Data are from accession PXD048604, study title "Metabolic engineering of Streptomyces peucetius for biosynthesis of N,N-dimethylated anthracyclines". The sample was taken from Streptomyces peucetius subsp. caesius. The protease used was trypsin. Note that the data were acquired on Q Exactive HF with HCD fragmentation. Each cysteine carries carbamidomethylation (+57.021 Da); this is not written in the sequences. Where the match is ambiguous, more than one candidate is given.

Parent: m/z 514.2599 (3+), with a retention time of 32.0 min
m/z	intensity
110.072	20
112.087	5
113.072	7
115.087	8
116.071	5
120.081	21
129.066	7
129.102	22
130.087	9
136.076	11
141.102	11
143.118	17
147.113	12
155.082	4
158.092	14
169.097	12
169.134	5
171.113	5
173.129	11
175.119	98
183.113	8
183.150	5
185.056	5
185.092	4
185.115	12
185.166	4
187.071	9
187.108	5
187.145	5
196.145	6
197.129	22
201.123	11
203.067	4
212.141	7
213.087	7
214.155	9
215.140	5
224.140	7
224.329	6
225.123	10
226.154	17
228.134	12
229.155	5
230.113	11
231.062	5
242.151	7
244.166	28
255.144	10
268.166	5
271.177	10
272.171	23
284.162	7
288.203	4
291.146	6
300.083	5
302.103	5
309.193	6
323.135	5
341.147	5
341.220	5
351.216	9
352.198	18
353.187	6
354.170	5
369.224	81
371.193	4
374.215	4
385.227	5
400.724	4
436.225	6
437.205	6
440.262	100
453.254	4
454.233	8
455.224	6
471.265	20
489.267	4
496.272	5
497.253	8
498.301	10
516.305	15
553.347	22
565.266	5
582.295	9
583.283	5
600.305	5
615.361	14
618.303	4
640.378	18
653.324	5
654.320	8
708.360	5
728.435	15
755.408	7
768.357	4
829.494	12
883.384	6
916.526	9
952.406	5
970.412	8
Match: QLETQADDSLAPPR [confident, 99%]
Formula: C64H105N19O25 | Monoisotopic mass: 1539.7529 Da | Mass error: +3.2 ppm | Bonds covered: 10 of 13 | Source protein: Cell wall synthesis protein Wag31 (OGH68_09060, A0ABY6I4E7) | Residues: 281-294 | Observed mass: 1539.758 Da | Residues whose order the peaks leave open: Q1-L2, T4-Q5, A6-D7
Assigned peaks:
m/z 175.119: y1
m/z 272.171: y2
m/z 369.224: y3
m/z 185.115: y3(2+)
m/z 440.262: y4
m/z 553.347: y5
m/z 640.378: y6
m/z 755.408: y7
m/z 242.151: b2
m/z 371.193: b3
m/z 600.305: b5
m/z 158.092: y1-NH3
m/z 255.144: y2-NH3
m/z 351.216: y3-H2O
m/z 352.198: y3-NH3
m/z 224.140: b2-H2O
m/z 225.123: b2-NH3
m/z 353.187: b3-H2O
m/z 354.170: b3-NH3
m/z 454.233: b4-H2O
m/z 582.295: b5-H2O
m/z 653.324: b6-H2O
m/z 768.357: b7-H2O
m/z 883.384: b8-H2O
m/z 970.412: b9-H2O
m/z 214.155: a2
m/z 141.102: internal AP-CO
m/z 169.097: internal AP
m/z 173.129: internal SL-CO
m/z 183.113: internal SL-H2O
m/z 185.056: internal DS-H2O
m/z 187.071: internal AD
m/z 201.123: internal SL
m/z 203.067: internal DS
m/z 230.113: internal TQ
m/z 231.062: internal DD
m/z 112.087: immonium R-NH3